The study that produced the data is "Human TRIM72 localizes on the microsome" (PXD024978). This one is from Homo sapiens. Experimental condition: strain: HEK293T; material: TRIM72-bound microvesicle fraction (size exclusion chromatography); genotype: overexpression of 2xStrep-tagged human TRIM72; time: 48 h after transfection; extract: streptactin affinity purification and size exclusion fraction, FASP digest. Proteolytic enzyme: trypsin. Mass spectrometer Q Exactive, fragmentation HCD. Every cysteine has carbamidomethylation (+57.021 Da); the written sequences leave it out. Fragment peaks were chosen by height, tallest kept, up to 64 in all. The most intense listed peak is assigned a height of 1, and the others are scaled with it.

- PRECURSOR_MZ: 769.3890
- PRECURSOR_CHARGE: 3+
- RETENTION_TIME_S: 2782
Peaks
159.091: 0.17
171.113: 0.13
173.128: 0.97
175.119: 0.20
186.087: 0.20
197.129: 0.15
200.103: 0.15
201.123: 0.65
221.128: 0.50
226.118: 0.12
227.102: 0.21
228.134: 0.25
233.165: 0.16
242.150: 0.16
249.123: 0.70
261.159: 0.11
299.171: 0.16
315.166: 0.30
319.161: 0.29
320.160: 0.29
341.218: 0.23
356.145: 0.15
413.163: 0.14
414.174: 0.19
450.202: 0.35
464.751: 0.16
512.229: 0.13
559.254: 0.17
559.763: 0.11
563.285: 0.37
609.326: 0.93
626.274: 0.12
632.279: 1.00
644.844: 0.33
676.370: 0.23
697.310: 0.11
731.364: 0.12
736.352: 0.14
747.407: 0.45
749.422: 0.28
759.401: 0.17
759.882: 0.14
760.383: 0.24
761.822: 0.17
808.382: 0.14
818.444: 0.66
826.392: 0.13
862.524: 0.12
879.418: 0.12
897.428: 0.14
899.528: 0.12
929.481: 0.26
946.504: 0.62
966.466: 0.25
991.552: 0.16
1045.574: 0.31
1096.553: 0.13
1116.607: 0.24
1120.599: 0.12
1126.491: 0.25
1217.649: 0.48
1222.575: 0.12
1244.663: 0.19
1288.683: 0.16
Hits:
- SINPDEAVAYGAAVQAAVLM(+15.99)GDK | 0.60
Precursor neutral mass: 2305.145 Da
Identified fragments:
* 173.128 = a2+
* 201.123 = b2+
* 315.166 = b3+
* 319.161 = y3+
* 808.382 = b8-H2O+
* 826.392 = b8+
* 879.418 = b9-H2O+
* 897.428 = b9+